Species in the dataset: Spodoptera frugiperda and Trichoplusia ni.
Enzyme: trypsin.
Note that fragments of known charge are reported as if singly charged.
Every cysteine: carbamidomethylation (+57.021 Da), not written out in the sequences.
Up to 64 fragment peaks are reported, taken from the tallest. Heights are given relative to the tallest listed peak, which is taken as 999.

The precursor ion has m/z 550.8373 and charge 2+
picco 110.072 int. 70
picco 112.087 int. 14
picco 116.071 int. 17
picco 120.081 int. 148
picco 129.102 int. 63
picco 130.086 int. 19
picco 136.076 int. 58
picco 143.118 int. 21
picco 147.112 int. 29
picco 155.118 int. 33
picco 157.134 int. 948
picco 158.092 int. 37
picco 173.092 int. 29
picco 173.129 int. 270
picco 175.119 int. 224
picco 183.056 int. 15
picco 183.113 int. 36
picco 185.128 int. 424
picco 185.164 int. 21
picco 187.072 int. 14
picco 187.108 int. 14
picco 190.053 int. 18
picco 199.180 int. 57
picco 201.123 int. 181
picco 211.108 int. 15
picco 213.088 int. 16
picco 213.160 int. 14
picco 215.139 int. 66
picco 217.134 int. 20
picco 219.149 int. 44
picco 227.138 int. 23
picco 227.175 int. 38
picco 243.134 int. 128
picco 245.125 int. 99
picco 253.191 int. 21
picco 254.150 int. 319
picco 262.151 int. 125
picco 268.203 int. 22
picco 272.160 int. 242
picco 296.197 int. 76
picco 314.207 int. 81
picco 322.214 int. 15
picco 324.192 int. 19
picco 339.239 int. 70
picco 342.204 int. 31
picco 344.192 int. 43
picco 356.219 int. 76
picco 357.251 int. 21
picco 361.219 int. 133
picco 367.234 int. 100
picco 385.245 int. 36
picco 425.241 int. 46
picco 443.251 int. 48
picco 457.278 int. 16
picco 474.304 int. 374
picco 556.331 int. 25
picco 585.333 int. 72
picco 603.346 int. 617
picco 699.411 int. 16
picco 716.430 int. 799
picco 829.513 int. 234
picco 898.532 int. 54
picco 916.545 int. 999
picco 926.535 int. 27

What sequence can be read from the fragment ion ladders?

The neutral mass calculated from the precursor m/z 550.8373 and charge 2+ is 1099.660 Da.

y series, read from the C-terminus, beginning at water plus a proton (19.018):
y1 175.119: +156.101 = R
y2 262.151: +87.032 = S
y3 361.219: +99.068 = V
y4 474.304: +113.085 = L/I
y5 603.346: +129.042 = E
y6 716.430: +113.084 = L/I
y7 829.513: +113.083 = L/I
y8 916.545: +87.032 = S
From: last y ion; to: whole peptide (MH+); difference: 184.12 = a gap consistent with A + L/I

b series | from N-terminus | start H+ (1.007):
b2 185.128: +184.121 = a gap consistent with A + L/I
b3 272.160: +87.032 = S
b4 385.245: +113.085 = L/I

Putting the steps together: (184.121 Da)SLLELVSR. This is not a full sequence. I and L are not distinguished.

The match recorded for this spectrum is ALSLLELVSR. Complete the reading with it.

AL accounts for the 184.121 gap (calc. 184.121).
The peptide's calculated mass is 1099.660 Da.

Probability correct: 99%
Ion assignments:
112.087 → R-NH3 immonium
157.134 → a(2)
158.092 → y(1)-NH3
173.129 → internal-LS-CO
175.119 → y(1)
183.113 → internal-LS-H2O
185.128 → b(2)
185.164 → internal-LV-CO
187.108 → internal-VS
199.180 → internal-LL-CO
201.123 → internal-LS
213.160 → internal-LV
215.139 → internal-LE-CO
227.175 → internal-LL
243.134 → internal-LE
245.125 → y(2)-NH3
254.150 → b(3)-H2O
262.151 → y(2)
272.160 → b(3)
296.197 → internal-LSL-H2O
314.207 → internal-LSL
324.192 → internal-ELV-H2O
342.204 → internal-ELV
344.192 → y(3)-NH3
356.219 → internal-LLE
357.251 → a(4)
361.219 → y(3)
367.234 → b(4)-H2O
385.245 → b(4)
443.251 → internal-SLLE
457.278 → y(4)-NH3
474.304 → y(4)
585.333 → y(5)-H2O
603.346 → y(5)
716.430 → y(6)
829.513 → y(7)
898.532 → y(8)-H2O
916.545 → y(8)